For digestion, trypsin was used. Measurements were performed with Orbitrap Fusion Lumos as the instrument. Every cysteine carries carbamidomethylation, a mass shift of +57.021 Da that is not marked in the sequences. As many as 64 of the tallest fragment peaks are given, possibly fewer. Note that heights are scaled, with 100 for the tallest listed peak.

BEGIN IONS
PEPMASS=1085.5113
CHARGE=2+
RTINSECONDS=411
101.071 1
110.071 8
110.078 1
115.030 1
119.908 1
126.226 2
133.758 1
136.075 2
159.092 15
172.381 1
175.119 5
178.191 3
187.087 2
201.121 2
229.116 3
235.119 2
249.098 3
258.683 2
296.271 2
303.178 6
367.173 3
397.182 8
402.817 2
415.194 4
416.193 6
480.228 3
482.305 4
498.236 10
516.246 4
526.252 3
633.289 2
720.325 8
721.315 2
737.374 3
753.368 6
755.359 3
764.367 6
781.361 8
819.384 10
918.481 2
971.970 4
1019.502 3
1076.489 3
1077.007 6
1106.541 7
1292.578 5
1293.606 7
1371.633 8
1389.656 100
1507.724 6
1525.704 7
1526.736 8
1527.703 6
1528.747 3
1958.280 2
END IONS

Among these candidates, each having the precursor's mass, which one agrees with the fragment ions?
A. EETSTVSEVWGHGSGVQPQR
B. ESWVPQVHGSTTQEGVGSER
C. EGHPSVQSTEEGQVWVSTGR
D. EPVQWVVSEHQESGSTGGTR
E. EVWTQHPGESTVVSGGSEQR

Option: E; peptide: EVWTQHPGESTVVSGGSEQR. Matching b and y ions: 2 for A, 1 for B, 1 for C, 1 for D and 14 for E.

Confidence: very high, 99%
Ion assignments:
- 101.071: immonium Q
- 110.071: immonium H
- 159.092: immonium W
- 175.119: y1+
- 201.121: a2+
- 229.116: b2+
- 235.119: HP internal
- 303.178: y2+
- 367.173: TQH internal
- 397.182: b3-H2O+
- 415.194: b3+
- 416.193: WTQ internal
- 498.236: b4-H2O+
- 516.246: b4+
- 633.289: y6+
- 720.325: y7+
- 753.368: a6+
- 755.359: y15-NH3++
- 781.361: b6+
- 819.384: y8+
- 918.481: y9+
- 1019.502: y10+
- 1076.489: precursor-H2O++
- 1077.007: precursor-NH3++
- 1106.541: y11+
- 1371.633: y14-H2O+
- 1389.656: y14+
- 1526.736: y15+